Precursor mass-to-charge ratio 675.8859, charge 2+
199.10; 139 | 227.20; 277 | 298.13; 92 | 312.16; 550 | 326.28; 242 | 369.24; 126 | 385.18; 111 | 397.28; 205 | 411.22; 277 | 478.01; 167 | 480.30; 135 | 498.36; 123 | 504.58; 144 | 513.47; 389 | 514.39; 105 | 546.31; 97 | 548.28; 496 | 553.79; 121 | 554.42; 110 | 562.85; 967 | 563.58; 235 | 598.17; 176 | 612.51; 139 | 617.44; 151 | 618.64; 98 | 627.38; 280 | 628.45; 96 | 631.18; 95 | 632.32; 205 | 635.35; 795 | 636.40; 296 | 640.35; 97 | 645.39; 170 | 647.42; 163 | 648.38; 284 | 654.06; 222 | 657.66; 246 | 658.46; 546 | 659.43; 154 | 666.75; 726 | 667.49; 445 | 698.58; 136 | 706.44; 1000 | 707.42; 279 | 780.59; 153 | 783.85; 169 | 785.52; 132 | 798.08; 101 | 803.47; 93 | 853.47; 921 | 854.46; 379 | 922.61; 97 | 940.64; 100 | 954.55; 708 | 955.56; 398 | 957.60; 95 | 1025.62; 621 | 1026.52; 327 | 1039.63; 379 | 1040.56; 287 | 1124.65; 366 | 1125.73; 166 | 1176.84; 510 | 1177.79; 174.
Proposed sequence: LIVATFASHVHR
Probability correct: 0.99
PTMs: none; Molecular formula: C62H99N19O15; Calculated mass: 1349.7568 Da; Error: +0.3 ppm; Bonds covered: 9 of 11; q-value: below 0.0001; Species: Cutibacterium granulosum; Measured neutral mass: 1349.757 Da; Residues the ladder does not order: H11-R12
Peak annotations: b2 = 227.20, y2 = 312.16, b3 = 326.28, a4 = 369.24, b4 = 397.28, y3 = 411.22, y8++ = 478.01, b5-H2O = 480.30, b5 = 498.36, y9++ = 513.47, y4 = 548.28, y10++ = 562.85, a6 or y5-H2O = 617.44, b6-H2O = 627.38, b6-H2O M+1 = 628.45, y5 = 635.35, y5 M+1 = 636.40, b6 = 645.39, p-H2O++ = 666.75, y6 = 706.44, y6 M+1 = 707.42, b8-H2O = 785.52, b8 = 803.47, y7 = 853.47, y7 M+1 = 854.46, b9-H2O = 922.61, b9 = 940.64, y8 = 954.55, y8 M+1 = 955.56, y9 = 1025.62, y9 M+1 = 1026.52, b10 = 1039.63, b10 M+1 = 1040.56, y10 = 1124.65, y10 M+1 = 1125.73

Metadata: Sample source (organism): Cutibacterium granulosum DSM 20700. Digest: trypsin. MS instrument: Orbitrap Fusion Lumos | fragmentation: CID. Expect fragment mass errors of up to 0.5 m/z.